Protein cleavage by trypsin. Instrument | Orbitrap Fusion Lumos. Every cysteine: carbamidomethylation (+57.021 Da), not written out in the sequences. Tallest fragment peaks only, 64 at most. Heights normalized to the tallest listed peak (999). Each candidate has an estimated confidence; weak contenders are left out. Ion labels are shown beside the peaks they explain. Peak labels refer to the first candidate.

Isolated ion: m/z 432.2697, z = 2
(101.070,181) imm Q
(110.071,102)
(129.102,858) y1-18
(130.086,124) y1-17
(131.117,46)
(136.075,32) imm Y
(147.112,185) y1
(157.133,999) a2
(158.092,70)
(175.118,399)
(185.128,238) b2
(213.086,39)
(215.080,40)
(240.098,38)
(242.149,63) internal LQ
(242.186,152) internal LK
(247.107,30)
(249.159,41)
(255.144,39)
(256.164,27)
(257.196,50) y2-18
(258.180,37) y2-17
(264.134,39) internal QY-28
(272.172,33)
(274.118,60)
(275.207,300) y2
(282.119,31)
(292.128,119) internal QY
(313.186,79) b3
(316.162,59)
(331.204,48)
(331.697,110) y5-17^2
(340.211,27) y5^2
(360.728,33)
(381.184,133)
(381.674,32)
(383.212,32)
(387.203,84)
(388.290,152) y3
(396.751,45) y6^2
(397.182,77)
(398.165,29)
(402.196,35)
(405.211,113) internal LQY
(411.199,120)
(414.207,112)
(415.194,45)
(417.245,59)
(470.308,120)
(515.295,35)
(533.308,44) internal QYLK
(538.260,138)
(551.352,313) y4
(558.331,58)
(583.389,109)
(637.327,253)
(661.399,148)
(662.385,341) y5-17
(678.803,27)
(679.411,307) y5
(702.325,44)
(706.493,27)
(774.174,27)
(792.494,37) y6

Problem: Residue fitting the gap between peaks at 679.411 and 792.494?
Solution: The match is leucine or isoleucine (L/I): gap 113.083, residue mass 113.084.

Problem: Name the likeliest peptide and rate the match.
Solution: ALQYLKK (confident, 99%)

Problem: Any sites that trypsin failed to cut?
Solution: 1 altogether: after K6.